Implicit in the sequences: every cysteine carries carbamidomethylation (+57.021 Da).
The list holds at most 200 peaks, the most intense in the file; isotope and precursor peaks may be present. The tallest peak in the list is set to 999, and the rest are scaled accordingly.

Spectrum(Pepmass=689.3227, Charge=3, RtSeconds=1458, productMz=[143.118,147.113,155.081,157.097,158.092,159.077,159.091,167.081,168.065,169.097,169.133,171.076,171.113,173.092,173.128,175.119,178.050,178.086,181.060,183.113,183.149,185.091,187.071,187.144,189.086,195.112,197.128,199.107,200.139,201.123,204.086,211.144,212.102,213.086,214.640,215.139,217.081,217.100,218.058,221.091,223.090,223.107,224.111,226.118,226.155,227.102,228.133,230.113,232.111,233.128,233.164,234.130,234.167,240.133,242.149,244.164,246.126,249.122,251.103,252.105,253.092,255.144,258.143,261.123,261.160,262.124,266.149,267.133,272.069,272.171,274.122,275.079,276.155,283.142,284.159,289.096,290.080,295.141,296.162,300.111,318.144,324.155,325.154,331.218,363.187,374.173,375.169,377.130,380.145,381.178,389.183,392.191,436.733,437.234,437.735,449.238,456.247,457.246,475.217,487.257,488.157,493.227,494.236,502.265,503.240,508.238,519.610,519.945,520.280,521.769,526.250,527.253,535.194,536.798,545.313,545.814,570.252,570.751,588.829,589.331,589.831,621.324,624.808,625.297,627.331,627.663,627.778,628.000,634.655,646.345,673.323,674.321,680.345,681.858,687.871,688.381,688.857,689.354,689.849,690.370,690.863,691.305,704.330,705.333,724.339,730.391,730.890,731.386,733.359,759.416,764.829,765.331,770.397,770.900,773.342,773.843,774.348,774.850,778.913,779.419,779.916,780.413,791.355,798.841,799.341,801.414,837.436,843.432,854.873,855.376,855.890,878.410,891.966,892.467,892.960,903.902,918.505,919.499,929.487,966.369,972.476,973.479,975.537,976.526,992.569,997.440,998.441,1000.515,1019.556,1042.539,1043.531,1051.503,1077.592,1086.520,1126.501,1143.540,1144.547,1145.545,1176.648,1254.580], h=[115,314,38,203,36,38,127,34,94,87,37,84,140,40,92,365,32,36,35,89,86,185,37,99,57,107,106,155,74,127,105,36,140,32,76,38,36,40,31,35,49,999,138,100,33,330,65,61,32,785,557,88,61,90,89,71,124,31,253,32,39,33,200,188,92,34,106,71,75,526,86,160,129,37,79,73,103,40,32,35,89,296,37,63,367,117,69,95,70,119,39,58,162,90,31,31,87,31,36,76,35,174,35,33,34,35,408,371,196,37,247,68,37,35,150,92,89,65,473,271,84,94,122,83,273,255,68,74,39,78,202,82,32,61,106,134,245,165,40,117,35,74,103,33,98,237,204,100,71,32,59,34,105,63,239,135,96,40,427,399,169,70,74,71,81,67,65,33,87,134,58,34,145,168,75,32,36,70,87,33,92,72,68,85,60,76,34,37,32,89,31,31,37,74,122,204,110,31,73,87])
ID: LFPYGGCQGNGNKFYSEK
ID confidence: almost certain
Modifications: only the fixed ones; Chemical formula: C93H132N24O28S; Calculated monoisotopic mass: 2064.9364 Da; Error: +4.8 ppm; Explained intensity: 18%; Backbone bonds with an ion: 12 of 17; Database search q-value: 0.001; Observed mass: 2064.946 Da; Order not shown by the fragments: L1-F2, G5-Q8, G11-N12
Peak assignments: a(2) 233.16, y(3) 363.19, y(1) 147.11, y(4) 526.25, y(14)(2+) 773.34, y(10) 1143.54, y(5) 673.32, y(2)-H2O 258.14, y(14)(2+) isotope 773.84, y(15)(2+) isotope 855.38, y(2) 276.16, y(10) isotope 1144.55, y(14)(2+) 2nd isotope 774.35, b(2) 261.16, y(8) 972.48, y(15)(3+) 570.25, y(11)-NH3 1254.58, y(15)(2+) 854.87, y(5) isotope 674.32, y(9) 1086.52, y(8) isotope 973.48, y(4) isotope 527.25, y(6) 801.41, a(2) isotope 234.17, y(14)-NH3(2+) 764.83, y(14)(2+) 3rd isotope 774.85, y(3)-H2O(2+) 173.09, y(4)-H2O 508.24, y(14)-NH3(2+) isotope 765.33, y(10) 2nd isotope 1145.55

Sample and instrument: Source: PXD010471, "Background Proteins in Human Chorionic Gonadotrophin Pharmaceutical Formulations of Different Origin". Sample: Homo sapiens. Digest: trypsin. Peptides were fragmented with HCD and the spectra were recorded on Q Exactive.